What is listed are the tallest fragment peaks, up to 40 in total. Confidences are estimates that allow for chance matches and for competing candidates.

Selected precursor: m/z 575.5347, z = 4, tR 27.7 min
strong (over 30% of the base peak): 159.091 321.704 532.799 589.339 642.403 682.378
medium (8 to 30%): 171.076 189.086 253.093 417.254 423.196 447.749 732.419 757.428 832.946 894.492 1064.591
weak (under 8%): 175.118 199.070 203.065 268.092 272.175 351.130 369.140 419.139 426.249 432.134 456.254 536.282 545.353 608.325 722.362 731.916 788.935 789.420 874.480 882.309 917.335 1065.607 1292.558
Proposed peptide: ESSTDDSNVWIGLHDPKKNR picked at isotope +1
Confidence: 90%
Close rivals: nothing close
Modifications: none
Formula: C97H152N30O35
Backbone bonds with an ion: 11 of 19
Source protein: Lithostathine-1-beta (REG1B, P48304)
Location: 90-109
Organism: Homo sapiens
Precursor neutral mass: 2298.110 Da (M+1 peak)
Order not fixed by the main ion series: E1-S7, G12-L13, K18-N19
Peak labels:
159.091 → immonium W
175.118 → y1
189.086 → a2
199.070 → b2-H2O
203.065 → int. DS
253.093 → int. HD
321.704 → y5²⁺
417.254 → y3
419.139 → int. STDD
423.196 → int. GLHD
432.134 → int. DDSN
447.749 → y7²⁺
532.799 → y9²⁺
545.353 → y4
589.339 → y10²⁺
642.403 → y5
682.378 → y11²⁺
731.916 → y12²⁺
732.419 → y12²⁺ iso1
757.428 → y6
788.935 → y13²⁺
894.492 → y7
917.335 → b9-H2O
1064.591 → y9

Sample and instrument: Sample from Homo sapiens. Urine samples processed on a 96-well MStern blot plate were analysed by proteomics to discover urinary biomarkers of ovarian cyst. The sample: material: urine; method: MStern blot, Q Exactive, 75 min gradient, DDA. Digested with trypsin. These are HCD spectra.